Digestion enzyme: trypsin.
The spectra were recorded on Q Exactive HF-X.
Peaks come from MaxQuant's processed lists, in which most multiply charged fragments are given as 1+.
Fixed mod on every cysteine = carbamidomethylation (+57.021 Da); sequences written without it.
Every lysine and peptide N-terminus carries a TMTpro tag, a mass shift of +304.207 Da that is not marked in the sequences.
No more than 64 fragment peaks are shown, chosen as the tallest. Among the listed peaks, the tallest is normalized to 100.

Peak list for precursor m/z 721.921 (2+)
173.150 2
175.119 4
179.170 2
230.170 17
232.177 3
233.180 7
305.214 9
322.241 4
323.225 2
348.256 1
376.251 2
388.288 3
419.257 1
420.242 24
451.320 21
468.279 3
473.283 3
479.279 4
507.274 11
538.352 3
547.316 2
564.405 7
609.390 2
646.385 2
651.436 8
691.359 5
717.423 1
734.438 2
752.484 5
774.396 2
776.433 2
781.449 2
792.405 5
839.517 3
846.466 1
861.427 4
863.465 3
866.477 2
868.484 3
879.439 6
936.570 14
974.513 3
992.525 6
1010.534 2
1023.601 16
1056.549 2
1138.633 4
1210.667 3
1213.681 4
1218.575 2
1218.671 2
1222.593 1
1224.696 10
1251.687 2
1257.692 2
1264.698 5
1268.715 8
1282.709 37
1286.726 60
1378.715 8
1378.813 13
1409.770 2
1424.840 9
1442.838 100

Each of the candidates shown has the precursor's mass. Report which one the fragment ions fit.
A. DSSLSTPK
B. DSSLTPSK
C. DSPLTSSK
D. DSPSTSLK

D - DSPSTSLK.

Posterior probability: 99%
Annotation: 451.320 -> y1, 564.405 -> y2, 651.436 -> y3, 752.484 -> y4, 839.517 -> y5, 936.570 -> y6, 1023.601 -> y7, 420.242 -> b1, 507.274 -> b2, 691.359 -> b4, 792.405 -> b5, 879.439 -> b6, 992.525 -> b7, 774.396 -> b5-H2O, 861.427 -> b6-H2O, 974.513 -> b7-H2O, 479.279 -> a2, 1442.838 -> prec, 305.214 -> cleaved tag